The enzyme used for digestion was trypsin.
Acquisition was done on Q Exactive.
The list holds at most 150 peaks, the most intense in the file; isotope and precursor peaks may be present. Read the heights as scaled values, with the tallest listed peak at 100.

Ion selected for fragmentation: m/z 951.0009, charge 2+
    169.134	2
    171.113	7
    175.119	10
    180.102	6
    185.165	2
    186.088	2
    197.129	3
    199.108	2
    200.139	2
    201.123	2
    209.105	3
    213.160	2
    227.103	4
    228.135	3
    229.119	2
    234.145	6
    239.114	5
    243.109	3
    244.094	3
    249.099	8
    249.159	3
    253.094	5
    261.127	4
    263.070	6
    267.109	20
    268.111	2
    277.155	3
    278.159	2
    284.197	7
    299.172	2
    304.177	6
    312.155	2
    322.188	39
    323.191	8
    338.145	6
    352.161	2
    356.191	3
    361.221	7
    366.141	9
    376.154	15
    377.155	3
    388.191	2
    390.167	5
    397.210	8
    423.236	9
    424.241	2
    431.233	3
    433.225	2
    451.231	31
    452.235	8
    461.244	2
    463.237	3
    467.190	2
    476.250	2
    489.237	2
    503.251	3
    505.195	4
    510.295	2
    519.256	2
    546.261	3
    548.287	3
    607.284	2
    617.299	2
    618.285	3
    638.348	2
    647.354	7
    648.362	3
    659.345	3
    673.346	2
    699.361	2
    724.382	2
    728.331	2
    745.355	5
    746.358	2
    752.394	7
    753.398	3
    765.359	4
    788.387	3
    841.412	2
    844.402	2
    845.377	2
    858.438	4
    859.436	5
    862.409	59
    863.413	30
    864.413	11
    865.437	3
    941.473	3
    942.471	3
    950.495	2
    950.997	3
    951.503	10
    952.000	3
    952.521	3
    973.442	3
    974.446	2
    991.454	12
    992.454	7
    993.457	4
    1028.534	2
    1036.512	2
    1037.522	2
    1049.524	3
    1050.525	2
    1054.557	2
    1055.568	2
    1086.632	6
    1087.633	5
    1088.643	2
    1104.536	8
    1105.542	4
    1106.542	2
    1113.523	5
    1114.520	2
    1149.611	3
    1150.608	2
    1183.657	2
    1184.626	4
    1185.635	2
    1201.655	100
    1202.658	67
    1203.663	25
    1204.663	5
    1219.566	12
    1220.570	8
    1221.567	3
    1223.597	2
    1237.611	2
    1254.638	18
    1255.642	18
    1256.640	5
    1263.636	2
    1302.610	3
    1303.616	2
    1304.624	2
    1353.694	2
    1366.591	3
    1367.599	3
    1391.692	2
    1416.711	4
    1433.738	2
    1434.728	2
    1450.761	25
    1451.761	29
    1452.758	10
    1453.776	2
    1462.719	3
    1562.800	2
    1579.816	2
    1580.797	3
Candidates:
#1 PRAILMDLEPGTMDSVR | firm, 99%
PTMs: none
Precursor error: +17.1 ppm
Explained intensity: 20%
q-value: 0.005
Stretches of unproven order: P1-M6, G11-T12, S15-V16
Peak identities: 175.119: y1, 361.221: y3, 476.250: y4, 607.284: y5, 765.359: y7, 862.409: y8, 991.454: y9, 1104.536: y10, 1219.566: y11, 844.402: y8-H2O, 845.377: y8-NH3, 973.442: y9-H2O, 863.413: y8 13C, 864.413: y8 13C2, 974.446: y9-H2O 13C, 992.454: y9 13C, 993.457: y9 13C2, 1105.542: y10 13C, 1106.542: y10 13C2, 1220.570: y11 13C, 1221.567: y11 13C2